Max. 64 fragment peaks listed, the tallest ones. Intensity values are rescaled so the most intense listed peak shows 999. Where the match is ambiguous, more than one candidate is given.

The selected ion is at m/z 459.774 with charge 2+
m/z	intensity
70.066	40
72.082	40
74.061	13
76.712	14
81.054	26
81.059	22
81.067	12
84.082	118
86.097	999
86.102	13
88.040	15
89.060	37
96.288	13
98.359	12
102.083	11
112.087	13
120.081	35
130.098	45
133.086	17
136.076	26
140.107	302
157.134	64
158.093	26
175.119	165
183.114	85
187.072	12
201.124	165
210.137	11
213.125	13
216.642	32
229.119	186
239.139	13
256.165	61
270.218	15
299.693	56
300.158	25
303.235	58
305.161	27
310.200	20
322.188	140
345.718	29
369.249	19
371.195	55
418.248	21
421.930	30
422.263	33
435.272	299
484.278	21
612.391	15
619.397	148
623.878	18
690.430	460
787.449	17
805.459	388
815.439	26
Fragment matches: immonium L/I at 86.097 | immonium D at 88.040 | immonium R-NH3 at 112.087 | immonium F at 120.081 | y1-NH3 at 158.093 | y1 at 175.119 | internal-DA at 187.072 | a2 at 201.124 | b2 at 229.119 | internal-AK[+56.0262] at 256.165 | b3 at 300.158 | y2-NH3 at 305.161 | y4++ at 310.200 | y2 at 322.188 | y5++ at 345.718 | internal-AK[+56.0262]I at 369.249 | internal-DAK[+56.0262] at 371.195 | y3-NH3 at 418.248 | y3 at 435.272 | b4 at 484.278 | y4 at 619.397 | y5 at 690.430 | y6-H2O at 787.449 | y6 at 805.459
Best match: LDAK[+56.0262]IFR - 0.90
Chemical formula: C43H71N11O11; Calculated mass: 917.5335 Da; Backbone bonds with an ion: 6 of 6; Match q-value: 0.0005; Neutral mass: 917.533 Da

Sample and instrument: Sample from Homo sapiens. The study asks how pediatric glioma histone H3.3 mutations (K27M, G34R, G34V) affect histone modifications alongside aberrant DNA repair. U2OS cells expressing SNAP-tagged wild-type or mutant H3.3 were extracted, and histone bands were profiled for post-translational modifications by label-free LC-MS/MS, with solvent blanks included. Recorded for this sample: strain: U2OS; material: cells (histone gel bands from total extract). Proteins were cut into peptides with trypsin. The instrument was Q Exactive HF, and the fragmentation method was HCD.